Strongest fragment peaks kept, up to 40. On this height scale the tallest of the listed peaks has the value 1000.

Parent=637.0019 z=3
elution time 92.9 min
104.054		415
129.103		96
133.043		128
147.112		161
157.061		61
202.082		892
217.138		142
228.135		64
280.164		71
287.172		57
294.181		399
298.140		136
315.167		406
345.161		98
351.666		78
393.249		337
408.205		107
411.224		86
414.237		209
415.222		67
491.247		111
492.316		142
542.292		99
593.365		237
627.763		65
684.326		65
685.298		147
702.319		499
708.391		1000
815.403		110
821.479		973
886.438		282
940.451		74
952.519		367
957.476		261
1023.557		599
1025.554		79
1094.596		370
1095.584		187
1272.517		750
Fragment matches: 147.112: y(1), 294.181: y(2), 393.249: y(3), 492.316: y(4), 593.365: y(5), 708.391: y(6), 821.479: y(7), 952.519: y(8), 1023.557: y(9), 1094.596: y(10), 202.082: b(2), 315.167: b(3), 414.237: b(4), 542.292: b(5), 702.319: b(6), 815.403: b(7), 886.438: b(8), 957.476: b(9), 129.103: y(1)-H2O, 298.140: b(3)-NH3, 684.326: b(6)-H2O, 685.298: b(6)-NH3, 940.451: b(9)-NH3, 287.172: a(3), 228.135: int. NI, 345.161: int. C[+57.0215]LA, 104.054: M immonium, 133.043: C(cam) immonium
Candidate: SNIVQC[+57.0215]LAAMLDTVVFK - near certain
Calculated monoisotopic mass: 1907.9849 Da; Intensity explained: 83%; Backbone bonds with an ion: 15 of 16; Protein: 26S proteasome non-ATPase regulatory subunit 14 (Psmd14, O35593); Residues: 294-310; Protein's organism: Mus musculus

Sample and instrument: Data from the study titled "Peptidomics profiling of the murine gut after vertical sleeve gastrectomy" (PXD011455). Sample organism: Mus musculus. Recorded for this sample: extract: 80% acetonitrile supernatant, HLB solid phase extraction, reduced and alkylated peptides. No protease was used to prepare these peptides. Data were collected on Q Exactive.